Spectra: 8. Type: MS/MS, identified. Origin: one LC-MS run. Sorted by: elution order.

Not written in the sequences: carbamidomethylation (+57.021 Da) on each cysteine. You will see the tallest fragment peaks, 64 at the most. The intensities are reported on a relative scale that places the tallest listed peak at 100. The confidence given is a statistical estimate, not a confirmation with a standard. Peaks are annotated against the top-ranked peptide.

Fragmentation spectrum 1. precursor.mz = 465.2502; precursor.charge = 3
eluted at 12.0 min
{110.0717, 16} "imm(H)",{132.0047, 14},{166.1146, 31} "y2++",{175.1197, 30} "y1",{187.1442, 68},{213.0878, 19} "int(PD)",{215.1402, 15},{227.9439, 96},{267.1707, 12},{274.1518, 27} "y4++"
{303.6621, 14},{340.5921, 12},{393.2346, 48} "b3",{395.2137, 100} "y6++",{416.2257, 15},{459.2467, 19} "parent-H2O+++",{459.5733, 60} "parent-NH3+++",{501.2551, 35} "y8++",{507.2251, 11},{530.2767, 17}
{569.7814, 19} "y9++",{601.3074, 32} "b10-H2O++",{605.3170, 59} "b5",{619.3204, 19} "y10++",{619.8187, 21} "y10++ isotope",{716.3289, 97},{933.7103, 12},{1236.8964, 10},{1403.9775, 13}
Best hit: RVHPDLESERR - 0.99
Mods: none
Elemental formula: C57H96N22O19
Error: +4.7 ppm
Protein match: Acyl-coenzyme A oxidase (Acox2, A0AAX6Q463)
Residues: 17-27
Taxon: Heterocephalus glaber
Observed mass: 1392.729 Da

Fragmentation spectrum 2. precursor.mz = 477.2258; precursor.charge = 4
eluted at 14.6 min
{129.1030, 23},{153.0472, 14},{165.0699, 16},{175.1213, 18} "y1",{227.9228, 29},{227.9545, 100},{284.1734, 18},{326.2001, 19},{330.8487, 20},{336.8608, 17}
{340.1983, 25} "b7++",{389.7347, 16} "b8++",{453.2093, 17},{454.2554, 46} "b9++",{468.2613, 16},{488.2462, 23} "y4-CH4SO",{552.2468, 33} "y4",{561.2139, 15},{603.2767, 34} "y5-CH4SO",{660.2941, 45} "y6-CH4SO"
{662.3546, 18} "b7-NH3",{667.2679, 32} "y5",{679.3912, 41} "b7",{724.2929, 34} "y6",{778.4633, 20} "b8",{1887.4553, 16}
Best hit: KIHGGSVVEM(+15.99)QGDEM(+15.99)TR - 0.90
Mods: oxidation on M10 and oxidation on M15
Elemental formula: C76H128N24O29S2
Error: +1.1 ppm
Protein match: Isocitrate dehydrogenase [NADP] (IDH1, G5B6E8)
Residues: 4-20
Taxon: Heterocephalus glaber
Observed mass: 1904.874 Da

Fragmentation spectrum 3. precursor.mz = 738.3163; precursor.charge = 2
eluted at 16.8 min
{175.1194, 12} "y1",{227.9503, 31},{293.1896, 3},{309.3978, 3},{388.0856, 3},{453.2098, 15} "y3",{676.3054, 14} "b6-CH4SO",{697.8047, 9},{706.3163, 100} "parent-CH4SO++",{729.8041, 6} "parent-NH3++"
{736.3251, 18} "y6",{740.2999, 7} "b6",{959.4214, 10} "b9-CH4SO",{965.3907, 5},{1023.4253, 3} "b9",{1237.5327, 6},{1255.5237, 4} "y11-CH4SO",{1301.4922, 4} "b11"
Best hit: RYTM(+15.99)GDAPDYDR - 0.90
Mods: oxidation on M4
Elemental formula: C61H90N18O23S
Error: +2.3 ppm
Observed mass: 1474.618 Da

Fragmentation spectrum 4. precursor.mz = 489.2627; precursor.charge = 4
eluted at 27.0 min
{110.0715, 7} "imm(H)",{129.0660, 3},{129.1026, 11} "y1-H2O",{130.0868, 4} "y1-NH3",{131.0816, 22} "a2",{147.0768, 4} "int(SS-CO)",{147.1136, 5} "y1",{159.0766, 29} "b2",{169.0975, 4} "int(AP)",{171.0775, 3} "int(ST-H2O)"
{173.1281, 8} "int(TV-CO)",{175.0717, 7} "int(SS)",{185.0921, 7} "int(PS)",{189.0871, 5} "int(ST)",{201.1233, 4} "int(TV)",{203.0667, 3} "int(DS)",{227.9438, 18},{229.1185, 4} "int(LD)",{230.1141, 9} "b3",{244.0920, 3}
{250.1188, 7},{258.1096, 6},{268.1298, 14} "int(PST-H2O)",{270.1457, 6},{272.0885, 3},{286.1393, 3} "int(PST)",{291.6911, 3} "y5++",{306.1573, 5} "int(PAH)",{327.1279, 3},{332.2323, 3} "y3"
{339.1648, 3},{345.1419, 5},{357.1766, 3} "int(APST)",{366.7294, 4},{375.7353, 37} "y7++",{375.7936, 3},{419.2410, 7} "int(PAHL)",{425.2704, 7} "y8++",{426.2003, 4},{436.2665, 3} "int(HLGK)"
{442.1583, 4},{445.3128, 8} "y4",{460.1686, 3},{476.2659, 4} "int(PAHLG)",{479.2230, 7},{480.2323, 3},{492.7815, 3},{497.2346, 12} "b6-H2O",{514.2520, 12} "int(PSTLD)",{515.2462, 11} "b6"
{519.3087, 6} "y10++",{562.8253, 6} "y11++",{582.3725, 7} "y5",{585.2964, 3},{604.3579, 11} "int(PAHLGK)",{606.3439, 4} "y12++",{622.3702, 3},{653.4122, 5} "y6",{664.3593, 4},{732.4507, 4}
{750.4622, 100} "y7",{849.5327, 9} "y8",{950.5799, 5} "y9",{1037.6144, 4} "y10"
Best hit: SAAPSTLDSSSTVPAHLGKK - 0.99
Mods: none
Elemental formula: C83H140N24O30
Error: +2.5 ppm
Protein match: Signal recognition particle receptor subunit beta (Srprb, G5BQA8)
Residues: 209-228
Taxon: Heterocephalus glaber
Observed mass: 1953.022 Da

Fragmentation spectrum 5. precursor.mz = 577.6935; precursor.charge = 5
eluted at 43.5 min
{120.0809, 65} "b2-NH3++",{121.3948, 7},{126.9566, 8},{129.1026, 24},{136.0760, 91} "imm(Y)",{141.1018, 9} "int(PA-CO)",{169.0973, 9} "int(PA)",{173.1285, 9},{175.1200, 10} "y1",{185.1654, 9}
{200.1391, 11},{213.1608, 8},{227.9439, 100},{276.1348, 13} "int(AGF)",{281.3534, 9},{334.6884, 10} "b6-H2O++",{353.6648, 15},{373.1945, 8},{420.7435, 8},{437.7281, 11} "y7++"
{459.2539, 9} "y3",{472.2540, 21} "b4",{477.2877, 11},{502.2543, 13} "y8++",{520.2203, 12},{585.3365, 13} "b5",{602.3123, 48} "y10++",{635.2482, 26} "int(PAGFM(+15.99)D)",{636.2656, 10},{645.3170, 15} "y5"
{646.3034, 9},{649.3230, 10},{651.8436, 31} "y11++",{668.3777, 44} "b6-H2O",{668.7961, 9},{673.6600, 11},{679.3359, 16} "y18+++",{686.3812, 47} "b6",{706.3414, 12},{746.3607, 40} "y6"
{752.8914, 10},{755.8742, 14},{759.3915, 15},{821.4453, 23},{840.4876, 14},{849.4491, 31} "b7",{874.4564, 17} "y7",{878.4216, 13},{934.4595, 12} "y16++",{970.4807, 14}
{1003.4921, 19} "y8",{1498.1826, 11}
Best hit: VRTDITYPAGFM(+15.99)DVVSIEKTGEHFR - 0.99
Mods: oxidation on M12
Elemental formula: C128H198N34O40S
Error: +3.0 ppm
Protein match: 40S ribosomal protein S4 (LOC101706577, A0AAX6P3Q7)
Residues: 88-112
Taxon: Heterocephalus glaber
Observed mass: 2883.431 Da

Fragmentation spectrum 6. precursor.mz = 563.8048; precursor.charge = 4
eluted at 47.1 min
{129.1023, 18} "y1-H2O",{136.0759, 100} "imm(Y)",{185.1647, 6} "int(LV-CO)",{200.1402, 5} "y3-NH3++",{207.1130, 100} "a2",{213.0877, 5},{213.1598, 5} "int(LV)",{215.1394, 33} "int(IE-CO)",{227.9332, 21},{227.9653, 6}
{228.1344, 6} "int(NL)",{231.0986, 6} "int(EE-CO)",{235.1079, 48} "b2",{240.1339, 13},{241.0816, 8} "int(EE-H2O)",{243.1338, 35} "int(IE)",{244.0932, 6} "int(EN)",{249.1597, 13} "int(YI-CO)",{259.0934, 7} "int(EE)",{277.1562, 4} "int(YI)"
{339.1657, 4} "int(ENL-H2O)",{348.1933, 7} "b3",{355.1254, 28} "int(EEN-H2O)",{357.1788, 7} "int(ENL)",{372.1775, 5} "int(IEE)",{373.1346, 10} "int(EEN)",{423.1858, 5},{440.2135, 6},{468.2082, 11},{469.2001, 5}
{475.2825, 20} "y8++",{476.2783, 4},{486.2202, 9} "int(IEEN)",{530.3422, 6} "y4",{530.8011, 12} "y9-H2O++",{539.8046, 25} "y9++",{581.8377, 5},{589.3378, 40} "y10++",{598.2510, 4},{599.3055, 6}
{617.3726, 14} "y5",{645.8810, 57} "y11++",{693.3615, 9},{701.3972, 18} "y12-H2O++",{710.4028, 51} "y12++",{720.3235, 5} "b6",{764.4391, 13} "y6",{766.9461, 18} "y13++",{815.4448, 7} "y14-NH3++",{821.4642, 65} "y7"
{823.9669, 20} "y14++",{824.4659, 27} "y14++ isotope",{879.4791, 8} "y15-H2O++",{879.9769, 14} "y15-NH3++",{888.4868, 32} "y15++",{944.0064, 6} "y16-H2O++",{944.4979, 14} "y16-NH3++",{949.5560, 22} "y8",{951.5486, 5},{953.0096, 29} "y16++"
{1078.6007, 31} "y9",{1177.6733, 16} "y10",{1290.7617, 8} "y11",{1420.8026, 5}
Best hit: AYIEENLELVEKGFSNLRK - 0.99
Mods: none
Elemental formula: C101H162N26O32
Error: +2.3 ppm
Observed mass: 2251.190 Da

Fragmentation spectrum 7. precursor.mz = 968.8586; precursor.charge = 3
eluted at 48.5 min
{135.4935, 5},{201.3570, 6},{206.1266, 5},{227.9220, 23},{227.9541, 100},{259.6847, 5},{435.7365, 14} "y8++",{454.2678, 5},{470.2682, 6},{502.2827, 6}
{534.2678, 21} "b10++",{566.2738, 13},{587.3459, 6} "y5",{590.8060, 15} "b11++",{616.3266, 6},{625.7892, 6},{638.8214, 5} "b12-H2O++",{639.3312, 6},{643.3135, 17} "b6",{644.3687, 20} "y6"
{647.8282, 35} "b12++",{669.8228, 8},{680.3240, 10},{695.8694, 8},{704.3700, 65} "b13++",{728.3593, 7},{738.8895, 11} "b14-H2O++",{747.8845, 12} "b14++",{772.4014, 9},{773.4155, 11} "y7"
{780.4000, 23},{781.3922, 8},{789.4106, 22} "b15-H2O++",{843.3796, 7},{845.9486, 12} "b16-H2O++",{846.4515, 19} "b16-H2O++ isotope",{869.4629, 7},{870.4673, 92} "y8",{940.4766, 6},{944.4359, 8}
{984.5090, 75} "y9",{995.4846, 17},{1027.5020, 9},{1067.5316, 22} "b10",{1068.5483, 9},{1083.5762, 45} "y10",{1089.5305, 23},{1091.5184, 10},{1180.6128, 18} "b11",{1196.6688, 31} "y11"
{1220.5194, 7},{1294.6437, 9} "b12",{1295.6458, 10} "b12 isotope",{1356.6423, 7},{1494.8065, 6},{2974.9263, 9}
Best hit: DGSQVRPQAQLNLSTLLVNPEGPTLTR - 0.99
Mods: none
Elemental formula: C124H210N38O42
Error: +2.6 ppm
Observed mass: 2903.554 Da

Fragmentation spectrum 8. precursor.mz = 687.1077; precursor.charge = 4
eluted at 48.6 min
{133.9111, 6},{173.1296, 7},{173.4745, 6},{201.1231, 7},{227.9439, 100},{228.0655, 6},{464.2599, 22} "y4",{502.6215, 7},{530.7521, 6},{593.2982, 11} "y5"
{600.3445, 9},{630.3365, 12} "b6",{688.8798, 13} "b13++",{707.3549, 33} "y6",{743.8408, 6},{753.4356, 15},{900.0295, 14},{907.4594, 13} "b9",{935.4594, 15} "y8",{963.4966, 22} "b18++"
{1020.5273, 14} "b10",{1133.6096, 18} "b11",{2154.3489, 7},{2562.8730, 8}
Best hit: RTPFGAYGGLLKDYSAIDLNEFAAR - 0.90
Mods: none
Elemental formula: C125H189N33O37
Error: +3.4 ppm
Observed mass: 2744.402 Da

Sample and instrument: Species listed for the study: Mus musculus and Heterocephalus glaber. The study asks how naked mole-rat hearts handle glycogen under anoxia and whether amylase protein is present in naked mole-rat and mouse organs. Heart, liver and brain homogenates from both species were separated by SDS-PAGE, and bands in the expected amylase size ranges were excised and analysed by proteomics to verify amylase. Conditions of this sample: extract: in-gel tryptic digest. The protein sample was treated with trypsin for digestion. MS/MS on Orbitrap Exploris 480, fragmentation by HCD.